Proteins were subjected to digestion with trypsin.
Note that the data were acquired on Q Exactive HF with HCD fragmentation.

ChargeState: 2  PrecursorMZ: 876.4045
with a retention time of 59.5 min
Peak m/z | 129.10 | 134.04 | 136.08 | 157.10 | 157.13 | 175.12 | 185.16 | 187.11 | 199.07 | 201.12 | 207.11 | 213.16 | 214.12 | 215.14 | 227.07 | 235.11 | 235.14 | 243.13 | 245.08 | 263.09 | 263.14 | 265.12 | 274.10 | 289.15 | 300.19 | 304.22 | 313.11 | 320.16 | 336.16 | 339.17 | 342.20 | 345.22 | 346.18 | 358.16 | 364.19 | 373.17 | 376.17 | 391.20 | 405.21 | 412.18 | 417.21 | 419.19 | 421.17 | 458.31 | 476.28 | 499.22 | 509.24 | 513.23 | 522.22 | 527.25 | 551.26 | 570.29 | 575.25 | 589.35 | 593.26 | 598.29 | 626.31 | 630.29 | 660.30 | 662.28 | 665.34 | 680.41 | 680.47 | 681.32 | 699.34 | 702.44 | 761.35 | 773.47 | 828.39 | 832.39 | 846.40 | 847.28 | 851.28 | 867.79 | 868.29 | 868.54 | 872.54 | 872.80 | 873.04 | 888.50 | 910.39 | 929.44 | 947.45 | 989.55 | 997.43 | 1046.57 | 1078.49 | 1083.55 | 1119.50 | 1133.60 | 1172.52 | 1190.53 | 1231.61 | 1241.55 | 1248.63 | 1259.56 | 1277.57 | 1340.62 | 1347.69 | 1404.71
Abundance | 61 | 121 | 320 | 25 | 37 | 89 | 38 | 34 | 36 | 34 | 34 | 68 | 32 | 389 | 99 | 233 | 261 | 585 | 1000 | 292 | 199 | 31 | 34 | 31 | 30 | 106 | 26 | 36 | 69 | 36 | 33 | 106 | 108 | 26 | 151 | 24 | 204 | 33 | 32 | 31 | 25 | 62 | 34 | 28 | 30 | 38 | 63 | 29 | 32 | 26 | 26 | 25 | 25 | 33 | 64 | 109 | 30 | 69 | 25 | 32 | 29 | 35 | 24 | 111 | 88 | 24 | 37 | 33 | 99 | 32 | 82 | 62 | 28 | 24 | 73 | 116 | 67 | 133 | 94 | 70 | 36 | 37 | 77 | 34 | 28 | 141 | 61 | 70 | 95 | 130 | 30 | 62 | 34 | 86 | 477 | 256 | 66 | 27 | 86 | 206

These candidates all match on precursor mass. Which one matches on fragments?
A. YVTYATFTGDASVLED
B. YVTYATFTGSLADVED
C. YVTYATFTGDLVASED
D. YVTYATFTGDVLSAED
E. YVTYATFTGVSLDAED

A
b and y ions matched: 13 for A, 9 for B, 10 for C, 10 for D and 9 for E.

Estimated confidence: very high
Annotation: 134.04 = y1+; 136.08 = imm. Y; 185.16 = VL-CO internal; 187.11 = SV internal; 201.12 = VT internal; 207.11 = YA-CO internal; 213.16 = VL internal; 215.14 = LE-CO internal; 235.11 = YA internal; 235.14 = a2+; 243.13 = LE internal; 245.08 = y2-H2O+; 263.09 = y2+; 263.14 = b2+; 265.12 = TY internal; 274.10 = TGD internal; 300.19 = SVL internal; 320.16 = ATF internal; 336.16 = TYA internal; 342.20 = VLE internal; 346.18 = b3-H2O+; 358.16 = y3-H2O+; 364.19 = b3+; 373.17 = DASV internal; 376.17 = y3+; 421.17 = FTGD internal; 509.24 = b4-H2O+; 527.25 = b4+; 570.29 = a5+; 598.29 = b5+; 681.32 = b6-H2O+; 699.34 = b6+; 828.39 = b7-H2O+; 846.40 = b7+; 929.44 = b8-H2O+; 947.45 = b8+; 1119.50 = b10+; 1172.52 = b11-H2O+; 1190.53 = b11+; 1259.56 = b12-H2O+; 1277.57 = b12+